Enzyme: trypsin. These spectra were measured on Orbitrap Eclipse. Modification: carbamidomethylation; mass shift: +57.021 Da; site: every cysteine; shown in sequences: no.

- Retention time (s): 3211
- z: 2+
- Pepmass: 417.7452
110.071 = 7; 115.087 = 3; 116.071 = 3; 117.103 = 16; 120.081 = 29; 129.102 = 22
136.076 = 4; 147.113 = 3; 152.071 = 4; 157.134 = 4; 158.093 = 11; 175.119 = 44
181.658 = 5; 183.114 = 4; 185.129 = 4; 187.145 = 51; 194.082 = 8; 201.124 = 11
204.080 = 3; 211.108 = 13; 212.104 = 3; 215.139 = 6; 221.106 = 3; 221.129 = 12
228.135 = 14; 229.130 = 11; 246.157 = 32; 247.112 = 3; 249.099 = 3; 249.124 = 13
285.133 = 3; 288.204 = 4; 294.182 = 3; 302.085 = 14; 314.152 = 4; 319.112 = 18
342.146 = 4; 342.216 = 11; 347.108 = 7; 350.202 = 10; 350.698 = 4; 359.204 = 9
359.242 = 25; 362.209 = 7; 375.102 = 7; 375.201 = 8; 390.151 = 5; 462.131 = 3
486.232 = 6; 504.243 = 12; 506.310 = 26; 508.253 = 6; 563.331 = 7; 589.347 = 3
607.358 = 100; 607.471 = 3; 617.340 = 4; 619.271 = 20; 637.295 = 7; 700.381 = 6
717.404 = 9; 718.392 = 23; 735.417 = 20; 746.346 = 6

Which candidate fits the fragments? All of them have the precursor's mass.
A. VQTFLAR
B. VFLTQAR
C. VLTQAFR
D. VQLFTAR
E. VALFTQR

A = VQTFLAR. Count of matched b and y ions: 7 for A, 3 for B, 2 for C, 5 for D and 2 for E.

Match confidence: 0.99
Ion assignments: y5 at 607.358; y1 at 175.119; y2 at 246.157; imm(F) at 120.081; y4 at 506.310; y3 at 359.242; y6-NH3 at 718.392; y6 at 735.417; b2 at 228.135; internal-TF at 249.124; b2-NH3 at 211.108; internal-TF-CO at 221.129; y2-NH3 at 229.130; y3-NH3 at 342.216; y1-NH3 at 158.093; y6-H2O at 717.404; y6-H2O²⁺ at 359.204; internal-TFL at 362.209; internal-LA at 185.129; internal-LA-CO at 157.134; y5-H2O at 589.347